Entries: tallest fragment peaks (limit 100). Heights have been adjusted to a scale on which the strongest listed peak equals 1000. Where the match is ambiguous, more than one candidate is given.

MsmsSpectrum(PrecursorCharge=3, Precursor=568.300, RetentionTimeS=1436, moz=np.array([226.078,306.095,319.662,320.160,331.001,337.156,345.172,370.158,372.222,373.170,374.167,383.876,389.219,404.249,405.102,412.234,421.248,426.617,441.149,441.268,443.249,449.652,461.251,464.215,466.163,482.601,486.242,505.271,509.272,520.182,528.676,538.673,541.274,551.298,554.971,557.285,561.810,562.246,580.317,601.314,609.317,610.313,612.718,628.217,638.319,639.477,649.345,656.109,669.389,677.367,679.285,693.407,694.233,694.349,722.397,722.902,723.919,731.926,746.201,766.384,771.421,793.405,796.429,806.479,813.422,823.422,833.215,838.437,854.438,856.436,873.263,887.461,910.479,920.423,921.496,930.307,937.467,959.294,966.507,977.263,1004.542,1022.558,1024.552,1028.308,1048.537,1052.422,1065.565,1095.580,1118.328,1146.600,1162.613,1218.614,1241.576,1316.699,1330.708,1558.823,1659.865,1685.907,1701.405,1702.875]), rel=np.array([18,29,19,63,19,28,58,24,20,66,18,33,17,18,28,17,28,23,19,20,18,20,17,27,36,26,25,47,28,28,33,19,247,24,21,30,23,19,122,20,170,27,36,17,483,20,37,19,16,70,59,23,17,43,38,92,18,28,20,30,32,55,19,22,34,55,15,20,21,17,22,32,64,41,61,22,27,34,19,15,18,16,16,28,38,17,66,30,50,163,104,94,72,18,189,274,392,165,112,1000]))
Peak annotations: {"541.274": "y5", "638.319": "y6 +P", "319.662": "y6(2+)", "823.422": "y8 +GK", "910.479": "y9 +S", "505.271": "y10(2+) +V", "1146.600": "y11 +H", "609.317": "y12(2+) +A", "1330.708": "y13 +I", "722.397": "y14(2+) +L", "1558.823": "y15 +D", "373.170": "b3 +(carb)-TDL", "557.285": "b5 +IA", "694.349": "b6 +H", "793.405": "b7 +V", "937.467": "b9 +SG", "1065.565": "b10 +K", "1162.613": "b11 +P", "1316.699": "b13 +PG", "1048.537": "b10-NH3", "345.172": "a3", "1702.875": "precursor", "372.222": "int. VSGK"}
Match: (carb)-TDLIAHVSGKPPGPDR
ID confidence: 80%
Lower-ranked matches: none of these [20%]
Precursor neutral mass: 1701.878 Da

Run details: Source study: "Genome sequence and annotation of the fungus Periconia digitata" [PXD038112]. The origin of the sample is Periconia digitata. Sample conditions: strain: Y3 (CNCM I-4278); material: mycelium. The sample was digested using trypsin. Measured on timsTOF Pro.